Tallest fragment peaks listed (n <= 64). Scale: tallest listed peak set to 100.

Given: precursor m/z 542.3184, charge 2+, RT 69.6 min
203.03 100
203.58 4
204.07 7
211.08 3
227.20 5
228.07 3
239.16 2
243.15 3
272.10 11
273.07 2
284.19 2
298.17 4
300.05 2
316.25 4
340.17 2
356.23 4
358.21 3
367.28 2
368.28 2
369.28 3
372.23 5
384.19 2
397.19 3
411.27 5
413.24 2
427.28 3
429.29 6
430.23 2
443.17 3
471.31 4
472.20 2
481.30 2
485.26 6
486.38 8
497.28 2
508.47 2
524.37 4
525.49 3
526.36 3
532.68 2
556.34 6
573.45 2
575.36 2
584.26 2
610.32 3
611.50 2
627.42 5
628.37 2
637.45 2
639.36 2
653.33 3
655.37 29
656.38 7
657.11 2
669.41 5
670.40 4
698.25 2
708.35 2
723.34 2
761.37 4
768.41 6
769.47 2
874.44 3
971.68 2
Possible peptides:
* ILEEVAIIPS	very strong, 99%
PTMs: none
Theoretical neutral mass: 1082.6223 Da
Precursor error: -0.1 ppm
Share of listed intensity explained: 58%
Bonds covered: 7 of 9
Observed mass: 1082.622 Da
Cleavage: one end was not made by the enzyme
Ion assignments:
  203.03 y2+ +PS
  316.25 y3+ +I
  429.29 y4+ +I
  227.20 b2+ +IL
  356.23 b3+ +E
  485.26 b4+ +E
  584.26 b5+ +V
  655.37 b6+ +A
  768.41 b7+ +I
  298.17 y3-H2O+
  411.27 y4-H2O+
  556.34 a5+
  627.42 a6+
  430.23 y4+ isotope
  656.38 b6+ isotope
  769.47 b7+ isotope

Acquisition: Taxonomy: Arabidopsis thaliana. Sample details: genotype: DCS5 overexpression (YFP tag); treatment: immunoprecipitation bait DCS5 (YFP tag). Protease for the digest: trypsin. Recorded with HCD fragmentation (instrument: Orbitrap Fusion). Fragment m/z values are accurate only to about 0.5.